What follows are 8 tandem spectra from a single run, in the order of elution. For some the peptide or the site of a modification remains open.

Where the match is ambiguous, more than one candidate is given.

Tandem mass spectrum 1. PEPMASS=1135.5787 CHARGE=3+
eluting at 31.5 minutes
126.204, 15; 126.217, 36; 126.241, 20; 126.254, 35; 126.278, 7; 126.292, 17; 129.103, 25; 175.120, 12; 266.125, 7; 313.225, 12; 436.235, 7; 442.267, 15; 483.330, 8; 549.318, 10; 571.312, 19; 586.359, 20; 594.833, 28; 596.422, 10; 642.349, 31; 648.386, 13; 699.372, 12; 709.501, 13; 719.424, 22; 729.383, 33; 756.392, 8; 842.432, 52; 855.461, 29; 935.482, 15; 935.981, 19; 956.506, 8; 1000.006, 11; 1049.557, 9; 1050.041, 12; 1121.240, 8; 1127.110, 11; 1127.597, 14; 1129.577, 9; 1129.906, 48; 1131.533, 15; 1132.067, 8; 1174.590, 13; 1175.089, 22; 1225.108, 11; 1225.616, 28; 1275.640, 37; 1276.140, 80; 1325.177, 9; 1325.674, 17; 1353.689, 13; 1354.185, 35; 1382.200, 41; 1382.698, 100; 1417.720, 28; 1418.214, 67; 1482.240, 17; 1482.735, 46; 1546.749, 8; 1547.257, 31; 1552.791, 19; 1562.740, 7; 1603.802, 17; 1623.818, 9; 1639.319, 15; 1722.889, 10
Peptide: KALEEAGGVTTSYVESVPEGPDSERVILNMAR
P(correct): 0.90
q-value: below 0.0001
Peak assignments:
126.204, 15 <n/a>; 126.217, 36 <n/a>; 126.241, 20 <n/a>; 126.254, 35 <n/a>; 126.278, 7 <n/a>; 126.292, 17 <n/a>; 129.103, 25 <n/a>; 175.120, 12 <y1>; 266.125, 7 <n/a>; 313.225, 12 <b3>; 436.235, 7 <n/a>; 442.267, 15 <b4>; 483.330, 8 <n/a>; 549.318, 10 <n/a>; 571.312, 19 <b5>; 586.359, 20 <n/a>; 594.833, 28 <y10 2+>; 596.422, 10 <n/a>; 642.349, 31 <b6>; 648.386, 13 <n/a>; 699.372, 12 <b7>; 709.501, 13 <n/a>; 719.424, 22 <n/a>; 729.383, 33 <y13 2+>; 756.392, 8 <b8>; 842.432, 52 <y15 2+>; 855.461, 29 <b9>; 935.482, 15 <y17 2+>; 935.981, 19 <y17 2+ M+1>; 956.506, 8 <b10>; 1000.006, 11 <y18 2+>; 1049.557, 9 <n/a>; 1050.041, 12 <n/a>; 1121.240, 8 <n/a>; 1127.110, 11 <n/a>; 1127.597, 14 <n/a>; 1129.577, 9 <p-H2O 3+>; 1129.906, 48 <p-NH3 3+>; 1131.533, 15 <n/a>; 1132.067, 8 <n/a>; 1174.590, 13 <y21 2+>; 1175.089, 22 <y21 2+ M+1>; 1225.108, 11 <y22 2+>; 1225.616, 28 <y22 2+ M+1>; 1275.640, 37 <y23 2+>; 1276.140, 80 <y23 2+ M+1>; 1325.177, 9 <y24 2+>; 1325.674, 17 <y24 2+ M+1>; 1353.689, 13 <y25 2+>; 1354.185, 35 <y25 2+ M+1>; 1382.200, 41 <y26 2+>; 1382.698, 100 <y26 2+ M+1>; 1417.720, 28 <y27 2+>; 1418.214, 67 <y27 2+ M+1>; 1482.240, 17 <y28 2+>; 1482.735, 46 <y28 2+ M+1>; 1546.749, 8 <y29 2+>; 1547.257, 31 <n/a>; 1552.791, 19 <n/a>; 1562.740, 7 <n/a>; 1603.802, 17 <n/a>; 1623.818, 9 <n/a>; 1639.319, 15 <n/a>; 1722.889, 10 <n/a>
Further peaks fit a co-eluting peptide: HQGLIVAPGNPMGIQGVQDLAR/2 at m/z 1136.11, with b2 266.125, b4 436.235, b5 549.318, b6 648.386, b7 719.424, y15 1552.791

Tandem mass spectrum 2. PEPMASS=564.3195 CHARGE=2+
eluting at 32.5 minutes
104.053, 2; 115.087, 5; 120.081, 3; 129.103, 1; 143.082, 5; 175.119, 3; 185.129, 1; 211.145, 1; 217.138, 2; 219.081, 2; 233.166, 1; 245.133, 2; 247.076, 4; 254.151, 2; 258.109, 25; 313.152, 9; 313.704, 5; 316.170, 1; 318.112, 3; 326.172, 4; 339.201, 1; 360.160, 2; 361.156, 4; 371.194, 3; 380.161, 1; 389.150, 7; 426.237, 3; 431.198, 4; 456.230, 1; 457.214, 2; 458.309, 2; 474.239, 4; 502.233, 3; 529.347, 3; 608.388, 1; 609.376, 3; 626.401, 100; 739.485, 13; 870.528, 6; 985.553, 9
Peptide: AADMLPAGLLR
P(correct): 0.99
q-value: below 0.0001
Peak assignments:
104.053, 2 <imm(M)>; 115.087, 5 <a2>; 120.081, 3 <n/a>; 129.103, 1 <n/a>; 143.082, 5 <b2>; 175.119, 3 <y1>; 185.129, 1 <n/a>; 211.145, 1 <internal LP>; 217.138, 2 <internal ML-CO>; 219.081, 2 <internal DM-CO>; 233.166, 1 <n/a>; 245.133, 2 <internal ML>; 247.076, 4 <internal DM>; 254.151, 2 <n/a>; 258.109, 25 <b3>; 313.152, 9 <n/a>; 313.704, 5 <y6 2+>; 316.170, 1 <n/a>; 318.112, 3 <internal ADM>; 326.172, 4 <n/a>; 339.201, 1 <internal LPAG>; 360.160, 2 <internal DML>; 361.156, 4 <a4>; 371.194, 3 <n/a>; 380.161, 1 <n/a>; 389.150, 7 <b4>; 426.237, 3 <n/a>; 431.198, 4 <internal ADML>; 456.230, 1 <n/a>; 457.214, 2 <internal DMLP>; 458.309, 2 <y4>; 474.239, 4 <a5>; 502.233, 3 <b5>; 529.347, 3 <y5>; 608.388, 1 <n/a>; 609.376, 3 <y6-NH3>; 626.401, 100 <y6>; 739.485, 13 <y7>; 870.528, 6 <y8>; 985.553, 9 <y9>

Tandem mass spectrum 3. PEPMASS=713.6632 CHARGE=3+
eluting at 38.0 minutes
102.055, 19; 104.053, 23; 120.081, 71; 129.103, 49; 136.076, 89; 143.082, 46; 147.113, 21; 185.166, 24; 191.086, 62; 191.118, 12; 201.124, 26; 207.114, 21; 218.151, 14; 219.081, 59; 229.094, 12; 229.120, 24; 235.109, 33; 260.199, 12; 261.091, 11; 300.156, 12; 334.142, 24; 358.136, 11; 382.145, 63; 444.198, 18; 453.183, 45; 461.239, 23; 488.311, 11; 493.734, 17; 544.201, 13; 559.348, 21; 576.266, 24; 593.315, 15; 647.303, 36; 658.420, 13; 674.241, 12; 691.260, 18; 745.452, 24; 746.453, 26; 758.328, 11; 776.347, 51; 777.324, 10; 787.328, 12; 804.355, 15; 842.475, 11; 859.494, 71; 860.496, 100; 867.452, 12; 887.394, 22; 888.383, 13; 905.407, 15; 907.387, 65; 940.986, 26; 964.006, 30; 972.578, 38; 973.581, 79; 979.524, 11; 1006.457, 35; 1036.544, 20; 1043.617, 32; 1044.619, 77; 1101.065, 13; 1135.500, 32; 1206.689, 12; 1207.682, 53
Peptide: NNEADFITVEVMEADGGEKA
P(correct): 0.99
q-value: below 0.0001
Peak assignments:
102.055, 19 <imm(E)>; 104.053, 23 <imm(M)>; 120.081, 71 <imm(F)>; 129.103, 49 <n/a>; 136.076, 89 <n/a>; 143.082, 46 <n/a>; 147.113, 21 <n/a>; 185.166, 24 <n/a>; 191.086, 62 <n/a>; 191.118, 12 <n/a>; 201.124, 26 <y2-NH3>; 207.114, 21 <n/a>; 218.151, 14 <y2>; 219.081, 59 <n/a>; 229.094, 12 <b2>; 229.120, 24 <n/a>; 235.109, 33 <n/a>; 260.199, 12 <n/a>; 261.091, 11 <n/a>; 300.156, 12 <n/a>; 334.142, 24 <internal ADF>; 358.136, 11 <b3>; 382.145, 63 <n/a>; 444.198, 18 <n/a>; 453.183, 45 <n/a>; 461.239, 23 <y5>; 488.311, 11 <n/a>; 493.734, 17 <n/a>; 544.201, 13 <b5>; 559.348, 21 <n/a>; 576.266, 24 <y6>; 593.315, 15 <n/a>; 647.303, 36 <y7>; 658.420, 13 <n/a>; 674.241, 12 <b6-NH3>; 691.260, 18 <n/a>; 745.452, 24 <n/a>; 746.453, 26 <n/a>; 758.328, 11 <n/a>; 776.347, 51 <y8>; 777.324, 10 <n/a>; 787.328, 12 <b7-NH3>; 804.355, 15 <b7>; 842.475, 11 <n/a>; 859.494, 71 <n/a>; 860.496, 100 <n/a>; 867.452, 12 <n/a>; 887.394, 22 <b8-H2O>; 888.383, 13 <b8-NH3>; 905.407, 15 <b8>; 907.387, 65 <y9>; 940.986, 26 <n/a>; 964.006, 30 <n/a>; 972.578, 38 <n/a>; 973.581, 79 <n/a>; 979.524, 11 <n/a>; 1006.457, 35 <y10>; 1036.544, 20 <n/a>; 1043.617, 32 <n/a>; 1044.619, 77 <n/a>; 1101.065, 13 <n/a>; 1135.500, 32 <y11>; 1206.689, 12 <n/a>; 1207.682, 53 <n/a>

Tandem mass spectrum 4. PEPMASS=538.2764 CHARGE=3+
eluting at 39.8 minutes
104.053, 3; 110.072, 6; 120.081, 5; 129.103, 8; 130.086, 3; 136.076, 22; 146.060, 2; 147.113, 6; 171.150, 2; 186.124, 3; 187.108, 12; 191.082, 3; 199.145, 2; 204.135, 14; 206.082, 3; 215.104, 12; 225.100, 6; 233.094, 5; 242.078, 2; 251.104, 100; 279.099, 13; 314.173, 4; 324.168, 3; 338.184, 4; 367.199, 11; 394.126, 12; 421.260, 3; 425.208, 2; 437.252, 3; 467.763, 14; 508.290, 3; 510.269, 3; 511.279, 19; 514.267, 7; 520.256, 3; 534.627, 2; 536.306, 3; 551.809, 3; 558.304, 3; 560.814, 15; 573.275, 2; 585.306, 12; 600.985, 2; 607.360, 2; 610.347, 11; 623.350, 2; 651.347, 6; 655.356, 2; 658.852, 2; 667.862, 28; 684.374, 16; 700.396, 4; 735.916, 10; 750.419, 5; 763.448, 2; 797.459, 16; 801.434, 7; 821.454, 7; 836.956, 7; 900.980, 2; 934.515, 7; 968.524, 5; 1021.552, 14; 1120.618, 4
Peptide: DYDVVSHLVAFYGK
P(correct): 0.99
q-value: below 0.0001
Peak assignments:
104.053, 3 <n/a>; 110.072, 6 <imm(H)>; 120.081, 5 <imm(F)>; 129.103, 8 <y1-H2O>; 130.086, 3 <y1-NH3>; 136.076, 22 <imm(Y)>; 146.060, 2 <n/a>; 147.113, 6 <y1>; 171.150, 2 <internal VV-CO>; 186.124, 3 <y2-H2O>; 187.108, 12 <y2-NH3>; 191.082, 3 <n/a>; 199.145, 2 <internal VV>; 204.135, 14 <y2>; 206.082, 3 <n/a>; 215.104, 12 <internal DV>; 225.100, 6 <internal SH>; 233.094, 5 <n/a>; 242.078, 2 <n/a>; 251.104, 100 <a2>; 279.099, 13 <b2>; 314.173, 4 <internal DVV>; 324.168, 3 <internal VSH>; 338.184, 4 <internal SHL>; 367.199, 11 <y3>; 394.126, 12 <b3>; 421.260, 3 <internal HLVA>; 425.208, 2 <n/a>; 437.252, 3 <internal VSHL>; 467.763, 14 <y8 2+>; 508.290, 3 <n/a>; 510.269, 3 <n/a>; 511.279, 19 <y9 2+>; 514.267, 7 <y4>; 520.256, 3 <n/a>; 534.627, 2 <n/a>; 536.306, 3 <n/a>; 551.809, 3 <y10-H2O 2+>; 558.304, 3 <n/a>; 560.814, 15 <y10 2+>; 573.275, 2 <n/a>; 585.306, 12 <y5>; 600.985, 2 <n/a>; 607.360, 2 <n/a>; 610.347, 11 <y11 2+>; 623.350, 2 <n/a>; 651.347, 6 <n/a>; 655.356, 2 <n/a>; 658.852, 2 <y12-H2O 2+>; 667.862, 28 <y12 2+>; 684.374, 16 <y6>; 700.396, 4 <n/a>; 735.916, 10 <n/a>; 750.419, 5 <n/a>; 763.448, 2 <n/a>; 797.459, 16 <y7>; 801.434, 7 <n/a>; 821.454, 7 <n/a>; 836.956, 7 <n/a>; 900.980, 2 <n/a>; 934.515, 7 <y8>; 968.524, 5 <n/a>; 1021.552, 14 <y9>; 1120.618, 4 <y10>

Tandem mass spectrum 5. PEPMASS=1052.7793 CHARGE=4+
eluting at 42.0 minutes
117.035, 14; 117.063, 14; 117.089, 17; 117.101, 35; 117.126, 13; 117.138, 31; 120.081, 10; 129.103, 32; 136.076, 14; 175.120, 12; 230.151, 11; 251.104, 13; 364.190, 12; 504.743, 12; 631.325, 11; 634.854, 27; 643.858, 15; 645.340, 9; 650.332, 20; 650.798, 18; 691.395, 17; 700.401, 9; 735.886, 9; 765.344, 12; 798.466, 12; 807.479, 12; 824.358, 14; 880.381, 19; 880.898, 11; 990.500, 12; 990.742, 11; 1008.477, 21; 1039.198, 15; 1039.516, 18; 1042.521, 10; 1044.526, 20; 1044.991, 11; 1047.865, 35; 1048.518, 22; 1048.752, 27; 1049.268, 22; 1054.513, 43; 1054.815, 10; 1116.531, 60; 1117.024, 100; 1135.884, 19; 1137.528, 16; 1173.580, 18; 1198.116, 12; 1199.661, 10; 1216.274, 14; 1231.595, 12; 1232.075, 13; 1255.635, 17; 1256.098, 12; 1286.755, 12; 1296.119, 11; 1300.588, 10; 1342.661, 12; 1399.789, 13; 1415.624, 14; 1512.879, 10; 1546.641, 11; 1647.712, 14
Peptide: SYLAQKIEQLETTLETKPMSMDQEKDMIREIESHR
P(correct): 0.60
Peak assignments:
117.035, 14 <n/a>; 117.063, 14 <n/a>; 117.089, 17 <n/a>; 117.101, 35 <n/a>; 117.126, 13 <n/a>; 117.138, 31 <n/a>; 120.081, 10 <n/a>; 129.103, 32 <n/a>; 136.076, 14 <imm(Y)>; 175.120, 12 <y1>; 230.151, 11 <n/a>; 251.104, 13 <b2>; 364.190, 12 <b3>; 504.743, 12 <n/a>; 631.325, 11 <n/a>; 634.854, 27 <n/a>; 643.858, 15 <n/a>; 645.340, 9 <n/a>; 650.332, 20 <n/a>; 650.798, 18 <n/a>; 691.395, 17 <n/a>; 700.401, 9 <n/a>; 735.886, 9 <n/a>; 765.344, 12 <n/a>; 798.466, 12 <n/a>; 807.479, 12 <n/a>; 824.358, 14 <n/a>; 880.381, 19 <n/a>; 880.898, 11 <n/a>; 990.500, 12 <n/a>; 990.742, 11 <n/a>; 1008.477, 21 <n/a>; 1039.198, 15 <n/a>; 1039.516, 18 <n/a>; 1042.521, 10 <n/a>; 1044.526, 20 <b9-NH3>; 1044.991, 11 <n/a>; 1047.865, 35 <n/a>; 1048.518, 22 <p-NH3 4+>; 1048.752, 27 <n/a>; 1049.268, 22 <n/a>; 1054.513, 43 <n/a>; 1054.815, 10 <n/a>; 1116.531, 60 <y18 2+>; 1117.024, 100 <y18 2+ M+1>; 1135.884, 19 <n/a>; 1137.528, 16 <n/a>; 1173.580, 18 <n/a>; 1198.116, 12 <n/a>; 1199.661, 10 <n/a>; 1216.274, 14 <n/a>; 1231.595, 12 <n/a>; 1232.075, 13 <n/a>; 1255.635, 17 <n/a>; 1256.098, 12 <n/a>; 1286.755, 12 <n/a>; 1296.119, 11 <n/a>; 1300.588, 10 <n/a>; 1342.661, 12 <n/a>; 1399.789, 13 <n/a>; 1415.624, 14 <n/a>; 1512.879, 10 <n/a>; 1546.641, 11 <n/a>; 1647.712, 14 <n/a>

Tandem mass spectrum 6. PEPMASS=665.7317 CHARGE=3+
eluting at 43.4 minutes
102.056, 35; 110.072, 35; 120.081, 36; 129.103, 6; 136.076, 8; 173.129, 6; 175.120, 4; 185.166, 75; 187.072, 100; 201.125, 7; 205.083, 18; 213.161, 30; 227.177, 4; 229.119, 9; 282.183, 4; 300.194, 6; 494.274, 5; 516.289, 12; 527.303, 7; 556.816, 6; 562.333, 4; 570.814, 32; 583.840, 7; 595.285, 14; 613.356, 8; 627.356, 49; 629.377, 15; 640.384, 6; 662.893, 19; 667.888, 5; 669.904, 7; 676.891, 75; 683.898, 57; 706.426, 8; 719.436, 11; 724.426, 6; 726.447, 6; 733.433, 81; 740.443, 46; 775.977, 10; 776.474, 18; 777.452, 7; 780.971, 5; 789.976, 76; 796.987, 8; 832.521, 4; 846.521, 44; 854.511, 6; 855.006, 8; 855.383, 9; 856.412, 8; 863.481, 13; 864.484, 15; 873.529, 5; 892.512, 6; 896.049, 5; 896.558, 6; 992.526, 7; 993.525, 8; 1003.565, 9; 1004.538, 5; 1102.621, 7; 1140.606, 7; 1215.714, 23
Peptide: VLSLGVHGPLELHLILVEG
P(correct): 0.99
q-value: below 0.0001
Peak assignments:
102.056, 35 <imm(E)>; 110.072, 35 <imm(H)>; 120.081, 36 <n/a>; 129.103, 6 <n/a>; 136.076, 8 <n/a>; 173.129, 6 <internal LS-CO>; 175.120, 4 <n/a>; 185.166, 75 <a2>; 187.072, 100 <y2-H2O>; 201.125, 7 <internal LS>; 205.083, 18 <y2>; 213.161, 30 <b2>; 227.177, 4 <internal LI>; 229.119, 9 <internal VE>; 282.183, 4 <b3-H2O>; 300.194, 6 <b3>; 494.274, 5 <n/a>; 516.289, 12 <n/a>; 527.303, 7 <n/a>; 556.816, 6 <n/a>; 562.333, 4 <n/a>; 570.814, 32 <n/a>; 583.840, 7 <n/a>; 595.285, 14 <n/a>; 613.356, 8 <n/a>; 627.356, 49 <n/a>; 629.377, 15 <n/a>; 640.384, 6 <n/a>; 662.893, 19 <n/a>; 667.888, 5 <b13-H2O 2+>; 669.904, 7 <n/a>; 676.891, 75 <b13 2+>; 683.898, 57 <n/a>; 706.426, 8 <b7>; 719.436, 11 <n/a>; 724.426, 6 <b14-H2O 2+>; 726.447, 6 <n/a>; 733.433, 81 <b14 2+>; 740.443, 46 <n/a>; 775.977, 10 <n/a>; 776.474, 18 <n/a>; 777.452, 7 <n/a>; 780.971, 5 <b15-H2O 2+>; 789.976, 76 <b15 2+>; 796.987, 8 <n/a>; 832.521, 4 <n/a>; 846.521, 44 <b16 2+>; 854.511, 6 <n/a>; 855.006, 8 <n/a>; 855.383, 9 <n/a>; 856.412, 8 <n/a>; 863.481, 13 <n/a>; 864.484, 15 <n/a>; 873.529, 5 <n/a>; 892.512, 6 <n/a>; 896.049, 5 <b17 2+>; 896.558, 6 <b17 2+ M+1>; 992.526, 7 <n/a>; 993.525, 8 <n/a>; 1003.565, 9 <n/a>; 1004.538, 5 <n/a>; 1102.621, 7 <b11>; 1140.606, 7 <n/a>; 1215.714, 23 <b12>
Further peaks fit a co-eluting peptide: THNLEPYFESFINNLR/3 at m/z 665.34, with y1 175.120, y4 516.289, b5 595.285, y5 629.377, y7 863.481, y8 992.526

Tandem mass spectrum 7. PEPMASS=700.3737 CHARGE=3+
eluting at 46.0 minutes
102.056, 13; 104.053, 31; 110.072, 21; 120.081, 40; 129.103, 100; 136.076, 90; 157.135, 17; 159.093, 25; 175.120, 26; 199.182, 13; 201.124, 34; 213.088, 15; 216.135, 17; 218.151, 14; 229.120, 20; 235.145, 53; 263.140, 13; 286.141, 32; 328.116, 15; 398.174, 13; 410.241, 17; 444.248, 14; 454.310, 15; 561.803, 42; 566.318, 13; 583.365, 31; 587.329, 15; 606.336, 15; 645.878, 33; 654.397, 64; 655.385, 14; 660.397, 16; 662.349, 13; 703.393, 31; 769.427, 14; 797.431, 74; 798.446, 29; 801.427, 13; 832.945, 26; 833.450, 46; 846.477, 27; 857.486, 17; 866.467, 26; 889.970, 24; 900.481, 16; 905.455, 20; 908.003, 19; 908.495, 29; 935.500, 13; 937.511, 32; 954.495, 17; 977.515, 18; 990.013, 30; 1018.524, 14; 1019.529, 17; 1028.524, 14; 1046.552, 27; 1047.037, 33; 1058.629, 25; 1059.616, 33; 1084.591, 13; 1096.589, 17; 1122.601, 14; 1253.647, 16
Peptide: RALIEAPDANAMWELLSKA
P(correct): 0.99
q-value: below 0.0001
Peak assignments:
102.056, 13 <imm(E)>; 104.053, 31 <imm(M)>; 110.072, 21 <n/a>; 120.081, 40 <n/a>; 129.103, 100 <n/a>; 136.076, 90 <n/a>; 157.135, 17 <n/a>; 159.093, 25 <imm(W)>; 175.120, 26 <n/a>; 199.182, 13 <n/a>; 201.124, 34 <y2-NH3>; 213.088, 15 <n/a>; 216.135, 17 <n/a>; 218.151, 14 <y2>; 229.120, 20 <n/a>; 235.145, 53 <n/a>; 263.140, 13 <n/a>; 286.141, 32 <n/a>; 328.116, 15 <n/a>; 398.174, 13 <n/a>; 410.241, 17 <n/a>; 444.248, 14 <n/a>; 454.310, 15 <b4>; 561.803, 42 <b11 2+>; 566.318, 13 <n/a>; 583.365, 31 <b5>; 587.329, 15 <n/a>; 606.336, 15 <n/a>; 645.878, 33 <n/a>; 654.397, 64 <b6>; 655.385, 14 <n/a>; 660.397, 16 <y6>; 662.349, 13 <n/a>; 703.393, 31 <n/a>; 769.427, 14 <n/a>; 797.431, 74 <n/a>; 798.446, 29 <n/a>; 801.427, 13 <n/a>; 832.945, 26 <n/a>; 833.450, 46 <n/a>; 846.477, 27 <y7>; 857.486, 17 <n/a>; 866.467, 26 <b8>; 889.970, 24 <n/a>; 900.481, 16 <n/a>; 905.455, 20 <n/a>; 908.003, 19 <n/a>; 908.495, 29 <n/a>; 935.500, 13 <n/a>; 937.511, 32 <b9>; 954.495, 17 <n/a>; 977.515, 18 <y8>; 990.013, 30 <n/a>; 1018.524, 14 <n/a>; 1019.529, 17 <n/a>; 1028.524, 14 <n/a>; 1046.552, 27 <n/a>; 1047.037, 33 <n/a>; 1058.629, 25 <n/a>; 1059.616, 33 <n/a>; 1084.591, 13 <n/a>; 1096.589, 17 <n/a>; 1122.601, 14 <b11>; 1253.647, 16 <b12>

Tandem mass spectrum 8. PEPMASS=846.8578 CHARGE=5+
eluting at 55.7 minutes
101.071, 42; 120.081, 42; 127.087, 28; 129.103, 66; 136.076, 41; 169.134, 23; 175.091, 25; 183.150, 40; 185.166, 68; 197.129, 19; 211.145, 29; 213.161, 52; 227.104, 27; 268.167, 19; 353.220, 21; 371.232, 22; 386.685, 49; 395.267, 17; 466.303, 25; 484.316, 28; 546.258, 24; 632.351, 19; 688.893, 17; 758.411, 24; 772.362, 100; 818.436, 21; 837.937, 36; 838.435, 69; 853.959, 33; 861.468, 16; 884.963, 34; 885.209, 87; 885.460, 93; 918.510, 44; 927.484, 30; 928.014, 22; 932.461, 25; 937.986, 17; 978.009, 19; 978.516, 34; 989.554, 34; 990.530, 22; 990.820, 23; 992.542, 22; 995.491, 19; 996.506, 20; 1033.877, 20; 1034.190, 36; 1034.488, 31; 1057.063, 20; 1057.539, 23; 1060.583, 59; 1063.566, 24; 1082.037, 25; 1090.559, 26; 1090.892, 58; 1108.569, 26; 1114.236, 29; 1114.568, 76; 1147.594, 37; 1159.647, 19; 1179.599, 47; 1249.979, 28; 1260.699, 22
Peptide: VLASLPLPVAGLMSDRPATEVSATFAQMLSIAHETLHISR
P(correct): 0.90
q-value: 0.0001
Peak assignments:
101.071, 42 <imm(Q)>; 120.081, 42 <imm(F)>; 127.087, 28 <n/a>; 129.103, 66 <n/a>; 136.076, 41 <n/a>; 169.134, 23 <n/a>; 175.091, 25 <n/a>; 183.150, 40 <n/a>; 185.166, 68 <a2>; 197.129, 19 <n/a>; 211.145, 29 <n/a>; 213.161, 52 <b2>; 227.104, 27 <n/a>; 268.167, 19 <internal PVA>; 353.220, 21 <b4-H2O>; 371.232, 22 <b4>; 386.685, 49 <n/a>; 395.267, 17 <n/a>; 466.303, 25 <b5-H2O>; 484.316, 28 <b5>; 546.258, 24 <n/a>; 632.351, 19 <y11 2+>; 688.893, 17 <y12 2+>; 758.411, 24 <n/a>; 772.362, 100 <n/a>; 818.436, 21 <y14 2+>; 837.937, 36 <n/a>; 838.435, 69 <y23 3+>; 853.959, 33 <y15 2+>; 861.468, 16 <n/a>; 884.963, 34 <n/a>; 885.209, 87 <n/a>; 885.460, 93 <n/a>; 918.510, 44 <n/a>; 927.484, 30 <y16 2+>; 928.014, 22 <n/a>; 932.461, 25 <n/a>; 937.986, 17 <n/a>; 978.009, 19 <y17 2+>; 978.516, 34 <y17 2+ M+1>; 989.554, 34 <n/a>; 990.530, 22 <n/a>; 990.820, 23 <n/a>; 992.542, 22 <y8>; 995.491, 19 <n/a>; 996.506, 20 <n/a>; 1033.877, 20 <n/a>; 1034.190, 36 <n/a>; 1034.488, 31 <n/a>; 1057.063, 20 <y19 2+>; 1057.539, 23 <n/a>; 1060.583, 59 <n/a>; 1063.566, 24 <y9>; 1082.037, 25 <n/a>; 1090.559, 26 <y30 3+>; 1090.892, 58 <y30 3+ M+1>; 1108.569, 26 <n/a>; 1114.236, 29 <y31 3+>; 1114.568, 76 <y31 3+ M+1>; 1147.594, 37 <n/a>; 1159.647, 19 <y10-NH3>; 1179.599, 47 <y33 3+>; 1249.979, 28 <n/a>; 1260.699, 22 <n/a>

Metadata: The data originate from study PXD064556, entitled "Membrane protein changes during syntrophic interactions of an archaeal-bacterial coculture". Organisms in this study: Nitratidesulfovibrio vulgaris str. Hildenborough and Methanococcus maripaludis S2. Recorded for this sample: material: whole cells; medium: CCMA medium, anaerobic, 37 °C; time: stationary phase. The protease used was trypsin. Spectra from Orbitrap Exploris 480, fragmentation method HCD.